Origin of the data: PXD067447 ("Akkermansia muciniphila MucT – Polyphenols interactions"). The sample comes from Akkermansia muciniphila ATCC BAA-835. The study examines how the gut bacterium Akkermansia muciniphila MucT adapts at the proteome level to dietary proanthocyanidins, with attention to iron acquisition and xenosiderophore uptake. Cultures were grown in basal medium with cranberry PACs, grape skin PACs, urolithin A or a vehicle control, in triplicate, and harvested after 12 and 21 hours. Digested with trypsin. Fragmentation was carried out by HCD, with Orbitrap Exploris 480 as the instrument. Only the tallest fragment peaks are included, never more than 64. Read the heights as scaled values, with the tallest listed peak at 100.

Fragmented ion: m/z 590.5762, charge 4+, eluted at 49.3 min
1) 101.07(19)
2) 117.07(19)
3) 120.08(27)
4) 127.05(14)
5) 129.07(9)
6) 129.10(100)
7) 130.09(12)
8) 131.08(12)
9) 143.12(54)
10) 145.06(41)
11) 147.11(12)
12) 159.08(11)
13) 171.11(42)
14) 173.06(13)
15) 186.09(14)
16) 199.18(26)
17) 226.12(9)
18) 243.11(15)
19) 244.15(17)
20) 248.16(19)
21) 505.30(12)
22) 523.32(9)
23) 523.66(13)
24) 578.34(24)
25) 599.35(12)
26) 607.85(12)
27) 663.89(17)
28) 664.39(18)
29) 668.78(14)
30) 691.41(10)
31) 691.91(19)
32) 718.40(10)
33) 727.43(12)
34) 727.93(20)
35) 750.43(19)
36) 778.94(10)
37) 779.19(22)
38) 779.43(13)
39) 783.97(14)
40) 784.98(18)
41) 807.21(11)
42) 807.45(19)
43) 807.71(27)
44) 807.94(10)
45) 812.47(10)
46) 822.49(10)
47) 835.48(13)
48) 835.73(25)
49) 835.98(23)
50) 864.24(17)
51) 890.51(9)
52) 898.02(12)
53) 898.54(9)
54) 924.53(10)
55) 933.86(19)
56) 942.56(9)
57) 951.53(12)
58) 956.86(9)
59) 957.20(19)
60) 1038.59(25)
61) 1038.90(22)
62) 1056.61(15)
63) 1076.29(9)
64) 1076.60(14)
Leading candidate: GTSGFSGAQLANLVNEAALLAARK - highly likely
PTMs: none | Elemental formula: C102H171N31O33 | Intensity explained: 29% | Bond coverage: 8 of 23 | Protein match: ATP-dependent zinc metalloprotease FtsH (ftsH, B2UMY1) | Protein positions: 493-516 | Taxon: Akkermansia muciniphila
Peak identities:
101.07: imm(Q)
120.08: imm(F)
129.10: y(1)-H2O
130.09: y(1)-NH3
131.08: a(2)
147.11: y(1)
159.08: b(2)
578.34: y(11) 2+
691.91: y(13) 2+
727.43: y(14) 2+
727.93: y(14) 2+ 13C
783.97: y(15) 2+
942.56: y(9)
1038.59: y(10)-H2O
1056.61: y(10)